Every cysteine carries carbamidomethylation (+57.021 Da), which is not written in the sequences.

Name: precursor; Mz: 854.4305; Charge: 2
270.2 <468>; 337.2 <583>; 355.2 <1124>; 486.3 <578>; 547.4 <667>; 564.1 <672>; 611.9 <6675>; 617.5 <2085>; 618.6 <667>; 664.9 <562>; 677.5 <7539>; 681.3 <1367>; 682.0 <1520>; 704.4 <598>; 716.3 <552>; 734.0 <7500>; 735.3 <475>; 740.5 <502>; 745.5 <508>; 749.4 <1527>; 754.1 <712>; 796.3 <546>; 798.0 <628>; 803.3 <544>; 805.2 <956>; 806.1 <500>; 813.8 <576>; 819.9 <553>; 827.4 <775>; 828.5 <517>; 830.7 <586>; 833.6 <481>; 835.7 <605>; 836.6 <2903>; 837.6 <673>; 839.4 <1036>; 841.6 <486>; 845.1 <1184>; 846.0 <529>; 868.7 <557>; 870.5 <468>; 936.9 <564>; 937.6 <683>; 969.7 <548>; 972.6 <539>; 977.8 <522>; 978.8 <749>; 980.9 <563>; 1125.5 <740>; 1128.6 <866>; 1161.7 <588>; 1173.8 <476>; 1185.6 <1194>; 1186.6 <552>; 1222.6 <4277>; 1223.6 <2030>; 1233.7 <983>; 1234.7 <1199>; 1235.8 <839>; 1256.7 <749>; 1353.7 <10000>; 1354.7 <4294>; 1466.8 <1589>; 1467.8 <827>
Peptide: LKLPAGCEYELQMR [0.99]
PTMs: only the fixed ones | Calculated mass: 1706.8484 Da | Intensity explained: 45% | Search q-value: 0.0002 | Source protein: pyruvate decarboxylase (CHLRE_03g165700v5, A0A2K3DWR0) | Position in protein: 407-420 | Neutral mass: 1706.846 Da | Order not shown by the fragments: P4-A5, Y9-E10, L11-R14
Peak assignments:
m/z 355.2: b3
m/z 547.4: y4
m/z 677.5: y11^2+
m/z 734.0: y12^2+
m/z 740.5: b7
m/z 798.0: y13^2+
m/z 839.4: y6
m/z 841.6: a8
m/z 1128.6: y8
m/z 1161.7: b10
m/z 1185.6: y9
m/z 1186.6: y9 isotope
m/z 1353.7: y11
m/z 1354.7: y11 isotope
m/z 1466.8: y12
m/z 1467.8: y12 isotope

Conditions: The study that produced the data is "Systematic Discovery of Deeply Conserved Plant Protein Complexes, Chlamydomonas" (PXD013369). Taxon: Chlamydomonas reinhardtii. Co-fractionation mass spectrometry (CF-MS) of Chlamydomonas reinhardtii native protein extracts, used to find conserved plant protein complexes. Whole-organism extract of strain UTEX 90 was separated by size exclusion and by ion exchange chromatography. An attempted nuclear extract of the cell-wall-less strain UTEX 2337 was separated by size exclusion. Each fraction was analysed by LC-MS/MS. Conditions of this sample: run type: fraction series; strain: UTEX 2337 (cell wall-less); material: whole cells; extract: nuclear extract (CelLytic PN kit); method: size exclusion fractionation (BioSep-SEC-s4000), Orbitrap Fusion; fraction: 27. The digest was prepared with trypsin. Fragment m/z values are accurate only to about 0.5.